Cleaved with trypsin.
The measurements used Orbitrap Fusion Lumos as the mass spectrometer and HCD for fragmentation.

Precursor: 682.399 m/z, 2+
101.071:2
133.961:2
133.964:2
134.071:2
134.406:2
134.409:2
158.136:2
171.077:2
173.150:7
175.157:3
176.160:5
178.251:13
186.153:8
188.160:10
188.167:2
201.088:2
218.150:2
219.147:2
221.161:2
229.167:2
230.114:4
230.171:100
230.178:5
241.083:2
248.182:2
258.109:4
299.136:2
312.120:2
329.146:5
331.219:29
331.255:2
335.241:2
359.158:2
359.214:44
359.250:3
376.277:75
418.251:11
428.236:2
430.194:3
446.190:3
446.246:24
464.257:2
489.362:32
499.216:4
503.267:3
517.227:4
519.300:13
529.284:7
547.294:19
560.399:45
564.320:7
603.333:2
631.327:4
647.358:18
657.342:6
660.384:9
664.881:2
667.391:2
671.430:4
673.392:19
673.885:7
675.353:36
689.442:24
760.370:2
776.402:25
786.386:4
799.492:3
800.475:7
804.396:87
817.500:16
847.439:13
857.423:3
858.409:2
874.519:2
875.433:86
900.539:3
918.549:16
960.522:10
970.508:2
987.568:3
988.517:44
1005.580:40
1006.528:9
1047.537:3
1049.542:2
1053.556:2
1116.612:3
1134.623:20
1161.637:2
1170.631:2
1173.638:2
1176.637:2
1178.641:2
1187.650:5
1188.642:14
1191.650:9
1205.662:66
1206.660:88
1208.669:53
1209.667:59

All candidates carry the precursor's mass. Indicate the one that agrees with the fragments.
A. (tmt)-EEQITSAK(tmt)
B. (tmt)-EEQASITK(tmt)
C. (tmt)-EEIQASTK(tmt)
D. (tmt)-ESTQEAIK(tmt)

Option D: (tmt)-ESTQEAIK(tmt). Matched ions (b and y): 4 for A, 4 for B, 4 for C and 14 for D.

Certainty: high
Assignments:
mz,ion
101.071,imm Q
201.088,int. EA
230.114,int. TQ
230.171,whole tag
258.109,int. QE
329.146,int. QEA
331.219,a1
359.158,int. TQE
359.214,b1
359.250,y1-NH3
376.277,y1
418.251,a2
428.236,b2-H2O
430.194,int. TQEA
446.190,int. STQE
446.246,b2
489.362,y2
519.300,a3
529.284,b3-H2O
547.294,b3
560.399,y3
647.358,a4
657.342,b4-H2O
671.430,y4-H2O
673.392,precursor-H2O 2+
673.885,precursor-NH3 2+
675.353,b4
689.442,y4
776.402,a5
786.386,b5-H2O
799.492,y5-H2O
800.475,y5-NH3
804.396,b5
817.500,y5
847.439,a6
857.423,b6-H2O
858.409,b6-NH3
875.433,b6
900.539,y6-H2O
918.549,y6
960.522,a7
970.508,b7-H2O
987.568,y7-H2O
988.517,b7
1005.580,y7